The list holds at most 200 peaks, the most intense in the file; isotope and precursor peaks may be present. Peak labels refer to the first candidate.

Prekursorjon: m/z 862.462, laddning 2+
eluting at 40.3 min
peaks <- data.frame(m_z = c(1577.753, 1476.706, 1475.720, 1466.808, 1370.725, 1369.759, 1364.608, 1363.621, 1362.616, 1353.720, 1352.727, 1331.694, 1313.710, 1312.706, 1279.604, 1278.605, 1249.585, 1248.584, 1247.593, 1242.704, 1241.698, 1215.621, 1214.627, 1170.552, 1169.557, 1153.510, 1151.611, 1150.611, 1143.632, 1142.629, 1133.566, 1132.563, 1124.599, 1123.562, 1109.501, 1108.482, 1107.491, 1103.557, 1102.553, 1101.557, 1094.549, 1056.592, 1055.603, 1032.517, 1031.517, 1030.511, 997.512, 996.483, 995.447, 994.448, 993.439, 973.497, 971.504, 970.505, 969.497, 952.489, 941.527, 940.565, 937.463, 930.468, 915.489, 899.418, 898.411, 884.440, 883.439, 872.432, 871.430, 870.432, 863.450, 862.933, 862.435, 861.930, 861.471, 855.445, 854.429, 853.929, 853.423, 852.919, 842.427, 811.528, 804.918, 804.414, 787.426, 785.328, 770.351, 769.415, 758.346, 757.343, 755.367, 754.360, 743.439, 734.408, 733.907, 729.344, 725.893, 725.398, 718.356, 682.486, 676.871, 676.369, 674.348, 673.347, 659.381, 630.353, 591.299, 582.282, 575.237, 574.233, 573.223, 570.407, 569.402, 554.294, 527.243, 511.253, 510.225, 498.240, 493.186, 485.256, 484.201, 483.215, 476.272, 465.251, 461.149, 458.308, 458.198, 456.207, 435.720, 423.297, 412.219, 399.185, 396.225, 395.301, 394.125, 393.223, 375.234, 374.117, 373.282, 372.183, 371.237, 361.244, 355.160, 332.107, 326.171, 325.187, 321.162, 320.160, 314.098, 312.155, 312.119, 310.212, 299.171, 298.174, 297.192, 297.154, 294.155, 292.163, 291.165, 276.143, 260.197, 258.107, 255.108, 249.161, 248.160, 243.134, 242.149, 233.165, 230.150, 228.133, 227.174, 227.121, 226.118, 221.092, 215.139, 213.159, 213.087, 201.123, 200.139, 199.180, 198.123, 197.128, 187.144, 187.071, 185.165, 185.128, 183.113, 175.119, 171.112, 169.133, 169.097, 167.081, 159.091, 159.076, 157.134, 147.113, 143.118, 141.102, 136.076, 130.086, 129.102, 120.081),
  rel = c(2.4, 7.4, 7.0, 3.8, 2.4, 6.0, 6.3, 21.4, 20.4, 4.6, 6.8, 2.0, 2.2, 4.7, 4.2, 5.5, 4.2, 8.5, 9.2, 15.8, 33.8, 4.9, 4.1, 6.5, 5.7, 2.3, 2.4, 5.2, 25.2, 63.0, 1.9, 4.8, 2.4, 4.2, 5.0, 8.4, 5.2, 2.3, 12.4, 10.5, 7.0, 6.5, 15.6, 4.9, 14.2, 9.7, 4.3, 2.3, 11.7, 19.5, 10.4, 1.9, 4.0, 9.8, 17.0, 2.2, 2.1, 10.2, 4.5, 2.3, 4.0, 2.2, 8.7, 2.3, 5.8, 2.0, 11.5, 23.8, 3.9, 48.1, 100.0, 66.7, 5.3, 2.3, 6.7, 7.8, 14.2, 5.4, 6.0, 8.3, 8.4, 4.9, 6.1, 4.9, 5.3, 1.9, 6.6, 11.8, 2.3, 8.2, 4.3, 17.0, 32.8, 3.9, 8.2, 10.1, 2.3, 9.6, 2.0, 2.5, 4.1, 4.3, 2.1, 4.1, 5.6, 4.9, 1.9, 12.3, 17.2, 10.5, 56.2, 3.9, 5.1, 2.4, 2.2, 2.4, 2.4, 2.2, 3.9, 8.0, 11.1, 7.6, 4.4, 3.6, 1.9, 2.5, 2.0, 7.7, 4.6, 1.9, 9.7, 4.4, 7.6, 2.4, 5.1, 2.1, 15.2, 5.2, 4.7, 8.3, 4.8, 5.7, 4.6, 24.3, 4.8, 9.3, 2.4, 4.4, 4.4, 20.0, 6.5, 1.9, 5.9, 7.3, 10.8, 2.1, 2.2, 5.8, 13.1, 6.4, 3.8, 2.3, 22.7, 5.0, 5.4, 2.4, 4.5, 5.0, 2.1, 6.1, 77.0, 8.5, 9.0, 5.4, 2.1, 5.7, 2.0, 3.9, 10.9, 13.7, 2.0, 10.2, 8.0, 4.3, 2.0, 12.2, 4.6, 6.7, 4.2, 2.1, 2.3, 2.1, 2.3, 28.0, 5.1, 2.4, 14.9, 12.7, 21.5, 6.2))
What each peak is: y1 +K 147.113 | y2 +L 260.197 | y3 +L 373.282 | y5 +PV 569.402 | y6 +L 682.486 | y7 +E 811.528 | y8 +E 940.565 | y9 +D 1055.603 | y10 +S 1142.629 | y11 +V 1241.698 | y12 +Q 1369.759 | y13 +P 1466.808 | y13++ 733.907 | b2 +AD 187.071 | b3 +A 258.107 | b4 +P 355.160 | b5 +Q 483.215 | b6 +V 582.282 | y1-H2O 129.102 | y1-NH3 130.086 | y12-NH3 1352.727 | y12-H2O++ 676.369 | y13-NH3++ 725.398 | a2 159.076 | a6 554.294 | APQ internal 297.154 | LPV internal 310.212 | SDE-H2O internal 314.098 | PQV internal 325.187 | SDE internal 332.107 | DEE internal 374.117 | APQV internal 396.225 | PQVS internal 412.219 | LPVL internal 423.297 | SDEE internal 461.149 | PQVSD internal 527.243 | y5 iso1 570.407 | y12-H2O++ iso1 676.871 | y13++ iso1 734.408 | y10 iso1 1143.632 | y11 iso1 1242.704 | y12-NH3 iso1 1353.720
Peptide call: ADAPQVSDEELPVLLK
Conf.: tentative, 50%
Alternatives: ADAPQVSDEELPVLIK (tentative, 50%)

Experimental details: Protein cleavage by trypsin. The instrument was Q Exactive.